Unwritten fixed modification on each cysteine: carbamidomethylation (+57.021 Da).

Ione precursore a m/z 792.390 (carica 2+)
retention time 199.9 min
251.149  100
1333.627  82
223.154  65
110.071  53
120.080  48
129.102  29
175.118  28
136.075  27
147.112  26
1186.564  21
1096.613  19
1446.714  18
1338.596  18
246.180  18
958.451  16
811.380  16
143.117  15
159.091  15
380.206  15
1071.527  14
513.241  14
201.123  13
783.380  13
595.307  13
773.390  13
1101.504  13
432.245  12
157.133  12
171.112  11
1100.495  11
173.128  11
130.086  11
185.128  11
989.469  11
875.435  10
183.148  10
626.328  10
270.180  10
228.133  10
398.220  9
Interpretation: HLFDLFSEYGEVK
Probability correct: 99%
Molecular formula: C75H106N16O22; Explained intensity: 77%; Cleavages seen: 10 of 12; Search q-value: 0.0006; Cleavage: one end was not made by the enzyme; Stretches of unproven order: S7-E8, G10-E11
Interpreted peaks: [(110.071, "H immonium"), (120.080, "F immonium"), (129.102, "y1-H2O"), (130.086, "y1-NH3"), (136.075, "Y immonium"), (147.112, "y1"), (223.154, "a2"), (246.180, "y2"), (251.149, "b2"), (380.206, "b3-H2O"), (398.220, "b3"), (432.245, "y4"), (513.241, "b4"), (595.307, "y5"), (626.328, "b5"), (773.390, "b6"), (783.380, "prec-H2O++"), (811.380, "y7"), (958.451, "y8"), (989.469, "b8"), (1071.527, "y9"), (1186.564, "y10"), (1333.627, "y11"), (1338.596, "b11"), (1446.714, "y12")]

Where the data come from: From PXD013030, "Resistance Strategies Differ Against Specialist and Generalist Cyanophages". The sample: organism: Synechococcus; treatment: cyanophage infection. Digestion was done with trypsin. The fragmentation method was HCD, and the measurements were made on Q Exactive.